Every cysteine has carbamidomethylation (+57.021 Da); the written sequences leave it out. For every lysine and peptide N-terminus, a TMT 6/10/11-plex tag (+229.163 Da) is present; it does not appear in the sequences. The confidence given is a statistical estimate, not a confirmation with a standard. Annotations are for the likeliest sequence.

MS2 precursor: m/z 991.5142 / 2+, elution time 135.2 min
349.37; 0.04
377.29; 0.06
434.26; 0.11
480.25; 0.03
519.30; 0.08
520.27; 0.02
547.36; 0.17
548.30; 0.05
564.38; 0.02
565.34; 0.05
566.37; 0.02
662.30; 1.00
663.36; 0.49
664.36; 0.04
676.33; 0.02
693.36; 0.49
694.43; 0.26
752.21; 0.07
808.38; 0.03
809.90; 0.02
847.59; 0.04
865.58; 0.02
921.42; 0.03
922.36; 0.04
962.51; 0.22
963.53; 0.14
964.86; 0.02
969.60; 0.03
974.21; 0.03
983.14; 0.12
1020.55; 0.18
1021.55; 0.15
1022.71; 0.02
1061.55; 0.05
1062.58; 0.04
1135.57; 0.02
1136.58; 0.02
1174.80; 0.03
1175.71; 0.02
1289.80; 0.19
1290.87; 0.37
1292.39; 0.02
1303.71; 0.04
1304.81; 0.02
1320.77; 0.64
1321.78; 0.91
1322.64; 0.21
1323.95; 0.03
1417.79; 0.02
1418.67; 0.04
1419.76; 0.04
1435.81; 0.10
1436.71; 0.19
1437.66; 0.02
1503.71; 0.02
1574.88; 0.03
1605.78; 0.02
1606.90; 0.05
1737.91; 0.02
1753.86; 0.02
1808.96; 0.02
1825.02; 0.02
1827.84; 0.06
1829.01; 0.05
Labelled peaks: [(480.25, "y4+"), (693.36, "y6+ +NV"), (808.38, "y7+ +D"), (921.42, "y8+ +L"), (1020.55, "y9+ +V"), (1135.57, "y10+ +D"), (1320.77, "y12+ +GQ"), (1435.81, "y13+ +N(deam)"), (1605.78, "y15+ +GL"), (377.29, "b1+ +F"), (434.26, "b2+ +G"), (547.36, "b3+ +L"), (662.30, "b4+ +N(deam)"), (847.59, "b6+ +GQ"), (962.51, "b7+ +D"), (1061.55, "b8+ +V"), (1289.80, "b10+ +LD"), (676.33, "y6-NH3+"), (1303.71, "y12-NH3+"), (1417.79, "y13-H2O+"), (1418.67, "y13-NH3+"), (349.37, "a1+"), (519.30, "a3+"), (548.30, "b3+ 13C"), (663.36, "b4+ 13C"), (694.43, "y6+ 13C"), (963.53, "b7+ 13C"), (1021.55, "y9+ 13C"), (1304.81, "y12-NH3+ 13C"), (1419.76, "y13-NH3+ 13C")]
Top candidate: FGLN(deam)GQDVLDNVAYAR
Certainty: 0.99
Modifications: deamidation on N4
Monoisotopic mass: 1981.0108 Da
Matched intensity: 64%
Cleavages seen: 10 of 15
Protein's organism: Paratrimastix pyriformis
Observed mass: 1981.014 Da

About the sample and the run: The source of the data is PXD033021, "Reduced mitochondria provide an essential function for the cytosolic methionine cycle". Taxonomy: Paratrimastix pyriformis. The sample: material: cells; tmt channels: differential centrifugation subcellular fractions (LOPIT). Enzyme used for proteolysis: trypsin. Recorded with CID fragmentation (instrument: Orbitrap Fusion). Expect fragment mass errors of up to 0.5 m/z.